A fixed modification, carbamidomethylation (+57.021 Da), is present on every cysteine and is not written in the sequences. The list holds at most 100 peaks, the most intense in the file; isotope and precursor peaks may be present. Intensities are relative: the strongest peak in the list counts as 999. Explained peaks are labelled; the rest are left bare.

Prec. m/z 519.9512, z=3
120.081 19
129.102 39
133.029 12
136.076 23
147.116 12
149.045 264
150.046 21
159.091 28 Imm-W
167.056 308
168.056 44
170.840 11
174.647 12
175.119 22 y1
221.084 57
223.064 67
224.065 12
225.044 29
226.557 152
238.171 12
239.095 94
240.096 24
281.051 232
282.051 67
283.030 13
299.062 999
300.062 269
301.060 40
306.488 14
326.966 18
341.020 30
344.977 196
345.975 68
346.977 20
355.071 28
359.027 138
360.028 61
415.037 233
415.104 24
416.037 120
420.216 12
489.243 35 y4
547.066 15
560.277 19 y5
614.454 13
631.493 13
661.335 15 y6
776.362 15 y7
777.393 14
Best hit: IKLQIWDTAGQER
Estimated confidence: 75%
Lower-ranked matches: IKLQLWDTAGQER (confidence 15%)
I/L variants: identical fragment masses.

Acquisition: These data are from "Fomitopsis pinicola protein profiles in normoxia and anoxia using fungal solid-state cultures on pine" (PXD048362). Species sampled: Fomitopsis pinicola. Digest: trypsin. The mass spectrometer used for acquisition was Orbitrap Exploris 480.